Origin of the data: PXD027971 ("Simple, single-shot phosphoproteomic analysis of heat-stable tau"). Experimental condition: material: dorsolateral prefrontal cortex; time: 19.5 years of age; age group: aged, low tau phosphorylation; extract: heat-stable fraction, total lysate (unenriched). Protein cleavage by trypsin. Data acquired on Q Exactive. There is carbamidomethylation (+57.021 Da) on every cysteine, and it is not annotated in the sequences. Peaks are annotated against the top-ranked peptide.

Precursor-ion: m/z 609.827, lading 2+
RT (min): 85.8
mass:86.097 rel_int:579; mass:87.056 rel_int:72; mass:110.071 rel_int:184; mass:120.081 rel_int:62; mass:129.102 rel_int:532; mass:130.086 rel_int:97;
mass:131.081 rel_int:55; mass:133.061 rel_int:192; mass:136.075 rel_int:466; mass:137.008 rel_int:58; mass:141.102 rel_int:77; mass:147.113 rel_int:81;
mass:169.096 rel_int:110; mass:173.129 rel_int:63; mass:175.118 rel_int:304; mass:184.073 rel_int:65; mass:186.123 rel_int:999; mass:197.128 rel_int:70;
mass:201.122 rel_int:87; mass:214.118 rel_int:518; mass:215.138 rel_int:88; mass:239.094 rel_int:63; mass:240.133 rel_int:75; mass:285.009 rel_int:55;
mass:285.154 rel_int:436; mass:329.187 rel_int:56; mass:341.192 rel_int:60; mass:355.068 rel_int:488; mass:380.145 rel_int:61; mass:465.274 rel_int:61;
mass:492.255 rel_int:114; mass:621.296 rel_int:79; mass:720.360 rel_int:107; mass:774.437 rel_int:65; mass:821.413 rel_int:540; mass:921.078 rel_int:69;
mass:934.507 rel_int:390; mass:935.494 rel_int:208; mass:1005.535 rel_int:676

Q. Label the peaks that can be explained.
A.
175.118	y1
492.255	y4
621.296	y5
720.360	y6
821.413	y7
1005.535	y9
214.118	b2
285.154	b3
87.056	a1
186.123	a2
173.129	int TV-CO
197.128	int IT-H2O
201.122	int TV
215.138	int IT
86.097	imm L/I
136.075	imm Y

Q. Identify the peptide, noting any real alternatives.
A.
  NVAITVEYGPR	near certain, 99%

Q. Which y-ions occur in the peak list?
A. y1, y4, y5, y6, y7 and y9.

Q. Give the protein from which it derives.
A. Intercellular adhesion molecule 5 (ICAM5, F6TPB6, Macaca mulatta), residues 564 to 574 (shared; other genes: 1).

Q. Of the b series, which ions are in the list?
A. b2 and b3.